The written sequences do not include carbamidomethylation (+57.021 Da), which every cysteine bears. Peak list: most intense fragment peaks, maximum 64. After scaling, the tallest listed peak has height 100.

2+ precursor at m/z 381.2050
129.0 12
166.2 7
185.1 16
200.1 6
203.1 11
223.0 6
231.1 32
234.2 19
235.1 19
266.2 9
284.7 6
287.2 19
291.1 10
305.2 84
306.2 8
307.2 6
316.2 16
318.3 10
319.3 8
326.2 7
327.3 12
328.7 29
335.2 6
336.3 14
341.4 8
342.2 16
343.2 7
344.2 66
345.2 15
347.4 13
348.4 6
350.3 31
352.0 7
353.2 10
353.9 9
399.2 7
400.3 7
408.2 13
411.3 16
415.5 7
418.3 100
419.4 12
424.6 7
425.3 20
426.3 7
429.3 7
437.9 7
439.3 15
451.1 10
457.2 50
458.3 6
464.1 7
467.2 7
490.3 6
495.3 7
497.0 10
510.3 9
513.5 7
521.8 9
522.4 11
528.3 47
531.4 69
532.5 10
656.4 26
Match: DDLLAKS - 99%
PTMs: none; Precursor error: -1.6 ppm; Explained intensity: 56%; Backbone bonds with an ion: 5 of 6; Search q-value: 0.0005; From protein: Putative 2-hydroxyacid dehydrogenase UNK4.10 (SPAC2E11.10, O14075)
Labelled peaks:
mz,ion
418.3,y4+
305.2,y3+
531.4,y5+
344.2,b3+
457.2,b4+
528.3,b5+
231.1,b2+
656.4,b6+
234.2,y2+
287.2,y3-H2O+
316.2,a3+
439.3,b4-H2O+
419.4,y4+ M+1
203.1,a2+
532.5,y5+ M+1
510.3,b5-H2O+
266.2,y5++
326.2,b3-H2O+
458.3,b4+ M+1

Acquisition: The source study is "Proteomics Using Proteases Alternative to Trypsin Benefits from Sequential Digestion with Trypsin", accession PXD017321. Taxon: Schizosaccharomyces pombe OY26. Precursors were fragmented using CID; instrument: LTQ Orbitrap Elite. MS2 resolution: low (0.5 m/z tolerance).